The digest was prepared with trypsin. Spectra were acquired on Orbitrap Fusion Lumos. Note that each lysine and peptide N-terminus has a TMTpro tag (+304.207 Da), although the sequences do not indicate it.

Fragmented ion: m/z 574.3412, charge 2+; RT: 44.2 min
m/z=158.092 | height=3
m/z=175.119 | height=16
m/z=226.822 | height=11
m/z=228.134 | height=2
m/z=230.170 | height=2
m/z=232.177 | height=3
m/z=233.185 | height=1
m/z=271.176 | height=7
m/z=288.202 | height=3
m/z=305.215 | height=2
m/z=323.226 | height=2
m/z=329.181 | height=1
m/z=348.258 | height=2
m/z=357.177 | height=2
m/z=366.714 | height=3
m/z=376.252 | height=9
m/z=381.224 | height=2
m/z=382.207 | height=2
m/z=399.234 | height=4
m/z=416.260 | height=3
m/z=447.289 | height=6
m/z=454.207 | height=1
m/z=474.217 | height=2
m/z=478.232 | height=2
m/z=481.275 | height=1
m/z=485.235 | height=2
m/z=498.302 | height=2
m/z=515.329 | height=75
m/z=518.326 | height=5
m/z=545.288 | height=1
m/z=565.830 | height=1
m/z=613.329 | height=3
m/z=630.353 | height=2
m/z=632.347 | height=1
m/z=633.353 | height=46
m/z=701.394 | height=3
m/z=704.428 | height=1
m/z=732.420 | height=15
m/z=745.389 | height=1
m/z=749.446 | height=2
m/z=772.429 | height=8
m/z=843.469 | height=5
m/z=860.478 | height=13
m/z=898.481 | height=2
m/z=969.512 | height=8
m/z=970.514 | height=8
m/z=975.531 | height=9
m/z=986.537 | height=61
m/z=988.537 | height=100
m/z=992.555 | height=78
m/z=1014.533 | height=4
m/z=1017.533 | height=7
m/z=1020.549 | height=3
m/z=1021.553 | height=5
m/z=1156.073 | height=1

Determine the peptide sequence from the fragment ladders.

The neutral mass of the precursor (m/z 574.3412, 2+) is 1146.668 Da.

The y series goes from the C-terminus, and its starting value is water plus a proton (19.018):
y1 175.119: +156.101 = R
y2 288.202: +113.083 = L/I
y3 416.260: +128.058 = Q
y4 515.329: +99.069 = V
y5 630.353: +115.024 = D
y6 701.394: +71.041 = A
y7 772.429: +71.035 = A
MH+ exceeds the last y ion by 375.25, corresponding to A with the terminal +304.21

b series read N-terminus first; origin at a proton (1.007):
b1 376.252: +375.245 = A with the terminal +304.21
b2 447.289: +71.037 = A
b3 518.326: +71.037 = A
b4 633.353: +115.027 = D
b5 732.420: +99.067 = V
b6 860.478: +128.058 = Q
Gap from the last b ion to MH+ - H2O: 269.19 = possibly L/I + R

The matched peptide reads AAADVQLR and has a calculated mass of 1146.668 Da. The ladders do not distinguish L from I.

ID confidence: confident
Peak annotations:
- 175.119: y1
- 288.202: y2
- 416.260: y3
- 515.329: y4
- 630.353: y5
- 701.394: y6
- 772.429: y7
- 376.252: b1
- 447.289: b2
- 518.326: b3
- 633.353: b4
- 732.420: b5
- 860.478: b6
- 158.092: y1-NH3
- 271.176: y2-NH3
- 399.234: y3-NH3
- 498.302: y4-NH3
- 613.329: y5-NH3
- 348.258: a1
- 704.428: a5
- 565.830: parent-NH3++
- 228.134: VQ internal
- 357.177: AADV internal
- 305.215: tag ion